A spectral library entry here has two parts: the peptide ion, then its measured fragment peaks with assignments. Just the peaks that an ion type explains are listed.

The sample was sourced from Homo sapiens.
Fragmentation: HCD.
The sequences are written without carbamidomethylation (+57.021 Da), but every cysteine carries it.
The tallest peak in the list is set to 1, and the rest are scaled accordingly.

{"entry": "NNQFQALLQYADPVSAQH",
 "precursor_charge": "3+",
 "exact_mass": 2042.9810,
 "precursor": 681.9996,
 "x": [136.075,638.322,703.311,442.203,824.382,156.076,753.348,799.370,816.402,120.080,101.071,357.148,350.133,110.071,987.433,242.149,227.174,541.270,284.134,355.169,632.286],
 "rel_int": [1.00,0.98,0.41,0.37,0.34,0.33,0.30,0.29,0.15,0.14,0.14,0.14,0.12,0.12,0.12,0.11,0.10,0.10,0.08,0.08,0.08],
 "annotation": ["Imm-Y","y6","b6","y4","y8","y1","y7","b7-NH3","b7","Imm-F","Imm-Q","b3","int. YAD","Imm-H","y9","int. LQ","int. LL","y5","y2","y3","b5"]}
Certainty: 0.99

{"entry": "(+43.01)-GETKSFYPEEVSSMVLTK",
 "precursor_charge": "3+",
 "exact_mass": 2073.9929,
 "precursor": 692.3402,
 "x": [765.417,610.316,356.145,993.530,227.103,864.486,1219.631,678.387,1122.575,856.381,361.245,248.161,601.814,199.108,601.313,838.375,839.350,147.113,591.354,460.315,675.308,455.211,235.107,215.139,676.300,441.206,405.180,1211.516,207.112,542.249],
 "rel_int": [1.00,0.63,0.48,0.46,0.44,0.40,0.30,0.30,0.22,0.22,0.20,0.20,0.20,0.19,0.19,0.18,0.17,0.17,0.14,0.11,0.10,0.09,0.09,0.09,0.09,0.08,0.08,0.08,0.07,0.07],
 "annotation": ["y7","y11^2+","int. PEE","y9","int. PE","y8","y11","y6","y10","b7","y3","y2","y11-H2O^2+ M+1","int. PE-CO","y11-H2O^2+","b7-H2O","b7-NH3","y1","y5","y4","b6-H2O","int. PEEV","int. SF","int. LT","b6-NH3","b4-H2O","int. VSSM","b10","int. SF-CO","int. PEEVS"]}
Certainty: 0.95

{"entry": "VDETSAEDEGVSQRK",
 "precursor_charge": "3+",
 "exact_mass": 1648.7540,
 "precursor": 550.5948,
 "x": [775.850,718.337,653.815,603.292,709.331,215.103,918.465,518.305,559.775,674.394,803.438,187.108,1047.507,766.847,245.077,1205.574,524.257,1118.542,644.812,459.735,217.082,402.222,594.291,617.373,346.126,515.250,344.146,431.272,213.087,1029.500,393.215,328.115,501.278,288.118,231.097,316.114,403.148,201.088,1306.629,389.167,901.444,303.214],
 "rel_int": [1.00,0.75,0.74,0.70,0.40,0.39,0.36,0.34,0.32,0.30,0.29,0.27,0.26,0.21,0.17,0.15,0.14,0.14,0.10,0.10,0.08,0.07,0.07,0.07,0.06,0.06,0.05,0.05,0.04,0.04,0.04,0.04,0.04,0.04,0.04,0.03,0.03,0.03,0.03,0.02,0.02,0.02],
 "annotation": ["y14^2+","y13^2+","y12^2+","y11^2+","y13-H2O^2+","b2","y8","y4","y10^2+","y6","y7","a2","y9","y14-H2O^2+","int. DE","y11","y9^2+","y10","y12-H2O^2+","y8^2+","int. DE-CO","y7^2+","y11-H2O^2+","y5","int. DET","y9-H2O^2+","b3","y3","int. ET-H2O","y9-H2O","y7-H2O^2+","int. DET-H2O","y4-NH3","int. SAE","int. ET","int. AED","int. SAED","int. AE","y12","int. ETSA","y8-NH3","y2"]}
Certainty: 0.99